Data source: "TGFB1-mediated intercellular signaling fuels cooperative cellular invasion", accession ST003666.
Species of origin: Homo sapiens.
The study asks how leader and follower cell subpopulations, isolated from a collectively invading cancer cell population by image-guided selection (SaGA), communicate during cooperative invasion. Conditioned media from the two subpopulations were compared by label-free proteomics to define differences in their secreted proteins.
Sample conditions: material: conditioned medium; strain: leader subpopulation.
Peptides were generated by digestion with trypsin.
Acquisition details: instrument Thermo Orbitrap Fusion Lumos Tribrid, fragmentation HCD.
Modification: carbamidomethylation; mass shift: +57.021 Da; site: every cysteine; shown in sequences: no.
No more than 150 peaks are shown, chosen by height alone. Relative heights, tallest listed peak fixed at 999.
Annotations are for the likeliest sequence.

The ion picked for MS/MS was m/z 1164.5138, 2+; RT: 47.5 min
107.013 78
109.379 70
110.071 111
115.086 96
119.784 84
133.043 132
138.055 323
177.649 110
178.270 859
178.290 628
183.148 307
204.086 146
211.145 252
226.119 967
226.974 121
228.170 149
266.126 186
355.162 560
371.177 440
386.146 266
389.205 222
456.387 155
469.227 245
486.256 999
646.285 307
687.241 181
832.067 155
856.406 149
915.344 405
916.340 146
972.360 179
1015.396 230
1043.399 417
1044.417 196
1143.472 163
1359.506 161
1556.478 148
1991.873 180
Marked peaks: 110.071 immonium H | 133.043 immonium C(cam) | 266.126 b2 | 355.162 internal PQE | 371.177 internal CIP | 386.146 internal CPQ | 389.205 y3 | 469.227 y4-17 | 486.256 y4 | 646.285 y5 | 687.241 b5 | 856.406 y7 | 915.344 b7 | 916.340 b7 iso1 | 972.360 b8 | 1043.399 b9 | 1359.506 b12
Proposed sequence: HQCTCIDGAVGCIPLCPQEL, 0.90
PTMs: only the fixed ones; Formula: C95H154N28O32S4; Calculated monoisotopic mass: 2327.0167 Da; Mass error: -1.6 ppm